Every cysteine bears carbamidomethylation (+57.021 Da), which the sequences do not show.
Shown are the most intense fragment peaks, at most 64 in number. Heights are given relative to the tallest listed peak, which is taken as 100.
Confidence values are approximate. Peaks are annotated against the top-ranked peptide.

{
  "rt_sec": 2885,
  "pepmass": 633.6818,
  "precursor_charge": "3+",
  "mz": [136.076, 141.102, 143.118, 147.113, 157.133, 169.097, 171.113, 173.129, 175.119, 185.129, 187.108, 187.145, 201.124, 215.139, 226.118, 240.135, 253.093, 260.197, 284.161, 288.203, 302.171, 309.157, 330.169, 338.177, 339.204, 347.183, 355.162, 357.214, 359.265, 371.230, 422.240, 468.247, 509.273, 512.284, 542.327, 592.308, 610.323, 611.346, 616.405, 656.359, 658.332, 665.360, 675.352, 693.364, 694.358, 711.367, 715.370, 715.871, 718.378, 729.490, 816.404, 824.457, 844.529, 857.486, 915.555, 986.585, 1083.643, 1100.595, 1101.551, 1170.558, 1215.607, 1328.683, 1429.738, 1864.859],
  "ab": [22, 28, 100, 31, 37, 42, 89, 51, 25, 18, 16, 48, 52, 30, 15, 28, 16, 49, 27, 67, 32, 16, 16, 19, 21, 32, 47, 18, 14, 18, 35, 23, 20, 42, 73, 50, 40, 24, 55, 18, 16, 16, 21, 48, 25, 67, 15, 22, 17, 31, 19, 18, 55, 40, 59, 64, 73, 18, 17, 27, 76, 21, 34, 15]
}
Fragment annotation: 147.113 (y1 +K); 260.197 (y2 +I); 512.284 (y4 +HD); 611.346 (y5 +V); 857.486 (y7 +FV); 1215.607 (y10 +DNE); 1328.683 (y11 +I); 1429.738 (y12 +T); 715.370 (y12(2+)); 171.113 (b2 +AV); 357.214 (b4 +VS); 339.204 (b4-H2O); 143.118 (a2); 284.161 (internal SIT-H2O); 302.171 (internal SIT); 715.871 (y12(2+) isotope)
Top candidate: AVVSITIDNEFVVHDIK (0.99)
Modifications: none
Elemental formula: C86H139N21O27
Theoretical neutral mass: 1898.0149 Da
Error: +4.5 ppm
Bond coverage: 10 of 16
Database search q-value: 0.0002
Protein: Putative septation protein SpoVG (spoVG, B0MG59)
Location: 19-35
Species: Anaerostipes caccae
Stretches of unproven order: A1-V2, V3-S4, D8-E10, F11-V12, H14-D15

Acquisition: Organisms in this study: Anaerostipes caccae and Pseudoramibacter alactolyticus. Proteomics of the chain-elongating bacteria Pseudoramibacter alactolyticus and Anaerostipes caccae grown on lactate with added acetate. For P. alactolyticus, the effect of leaving out acetate on the soluble proteome was also tested by comparing cultures grown on lactate with and without acetate. The sample: material: cells; time: mid-exponential phase. Digestion of the proteins employed trypsin. Instrument = Q Exactive; fragmentation = HCD.